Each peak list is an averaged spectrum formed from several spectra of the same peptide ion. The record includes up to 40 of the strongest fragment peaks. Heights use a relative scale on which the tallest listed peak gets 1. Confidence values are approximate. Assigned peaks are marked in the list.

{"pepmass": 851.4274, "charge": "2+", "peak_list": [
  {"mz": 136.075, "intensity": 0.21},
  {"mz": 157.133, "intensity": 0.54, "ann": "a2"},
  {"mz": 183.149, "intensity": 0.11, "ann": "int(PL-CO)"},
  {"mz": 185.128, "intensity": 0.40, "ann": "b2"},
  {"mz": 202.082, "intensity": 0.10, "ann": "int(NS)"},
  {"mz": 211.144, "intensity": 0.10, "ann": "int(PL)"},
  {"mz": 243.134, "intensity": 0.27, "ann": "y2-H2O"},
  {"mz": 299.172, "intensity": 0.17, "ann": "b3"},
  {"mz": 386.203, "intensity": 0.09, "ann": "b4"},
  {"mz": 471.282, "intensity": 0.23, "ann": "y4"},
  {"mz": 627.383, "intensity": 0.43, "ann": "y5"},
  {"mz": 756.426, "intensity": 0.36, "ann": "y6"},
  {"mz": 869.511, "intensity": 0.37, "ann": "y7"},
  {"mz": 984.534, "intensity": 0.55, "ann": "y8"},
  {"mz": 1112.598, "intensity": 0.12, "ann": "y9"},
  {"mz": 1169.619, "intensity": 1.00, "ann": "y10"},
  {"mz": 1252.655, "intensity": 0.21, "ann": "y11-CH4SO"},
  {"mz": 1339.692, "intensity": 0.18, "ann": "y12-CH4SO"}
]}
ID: ALNSM(ox)GQDLERPLEL (0.99)
Mods: oxidation on M5
Cleavages seen: 10 of 14
Organism: Homo sapiens
Residues whose order the peaks leave open: A1-L2, P12-L15

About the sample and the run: Derived from Homo sapiens. Fragmentation was carried out by HCD.